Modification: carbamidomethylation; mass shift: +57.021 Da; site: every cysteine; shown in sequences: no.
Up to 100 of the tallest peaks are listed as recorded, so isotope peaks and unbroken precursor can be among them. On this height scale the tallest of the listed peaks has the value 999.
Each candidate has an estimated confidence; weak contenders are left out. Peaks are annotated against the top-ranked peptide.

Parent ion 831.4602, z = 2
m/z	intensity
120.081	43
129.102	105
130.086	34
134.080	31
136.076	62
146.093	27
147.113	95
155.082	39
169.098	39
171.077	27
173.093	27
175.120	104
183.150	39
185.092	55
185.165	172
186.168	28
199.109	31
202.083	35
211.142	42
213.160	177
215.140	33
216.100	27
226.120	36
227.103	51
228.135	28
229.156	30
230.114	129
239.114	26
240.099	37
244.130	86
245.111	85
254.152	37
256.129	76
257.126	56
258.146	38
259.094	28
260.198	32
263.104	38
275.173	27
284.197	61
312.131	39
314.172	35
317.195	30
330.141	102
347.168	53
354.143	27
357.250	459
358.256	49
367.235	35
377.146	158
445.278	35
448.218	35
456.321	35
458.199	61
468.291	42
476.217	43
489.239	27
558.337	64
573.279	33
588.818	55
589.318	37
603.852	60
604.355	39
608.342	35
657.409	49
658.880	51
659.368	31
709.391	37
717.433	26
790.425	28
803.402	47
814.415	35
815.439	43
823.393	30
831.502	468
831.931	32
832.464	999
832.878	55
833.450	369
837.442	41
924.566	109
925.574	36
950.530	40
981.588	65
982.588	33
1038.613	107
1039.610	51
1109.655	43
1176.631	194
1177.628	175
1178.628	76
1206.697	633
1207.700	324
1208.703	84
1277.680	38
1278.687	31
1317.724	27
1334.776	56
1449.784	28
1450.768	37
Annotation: 147.113 = y(1) +K, 275.173 = y(2) +Q, 445.278 = y(4) +AV, 608.342 = y(5) +Y, 709.391 = y(6) +T, 837.442 = y(7) +Q, 950.530 = y(8) +L, 1176.631 = y(10) +PE, 588.818 = y(10)^2, 1277.680 = y(11) +T, 213.160 = b(2) +LV, 284.197 = b(3) +A, 129.102 = y(1)-H2O, 130.086 = y(1)-NH3, 258.146 = y(2)-NH3, 367.235 = b(4)-H2O, 185.165 = a(2), 136.076 = imm Y, 186.168 = a(2) isotope, 589.318 = y(10)^2 isotope, 1177.628 = y(10) isotope, 1178.628 = y(10) 2nd isotope, 1278.687 = y(11) isotope
Proposed peptide: LVATTPELQTYAVQK
Confidence in the match: 0.99
Mods: none; Calculated mass: 1660.9036 Da; Mass error: +1.4 ppm; Explained intensity: 20%; Cleavages seen: 11 of 14; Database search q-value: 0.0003; Precursor neutral mass: 1660.906 Da

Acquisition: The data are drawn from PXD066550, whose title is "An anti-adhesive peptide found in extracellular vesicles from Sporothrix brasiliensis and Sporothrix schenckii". The sample was obtained from Sporothrix sp. Protease: trypsin. For these measurements the instrument was Orbitrap Exploris 480 and fragmentation was done by HCD.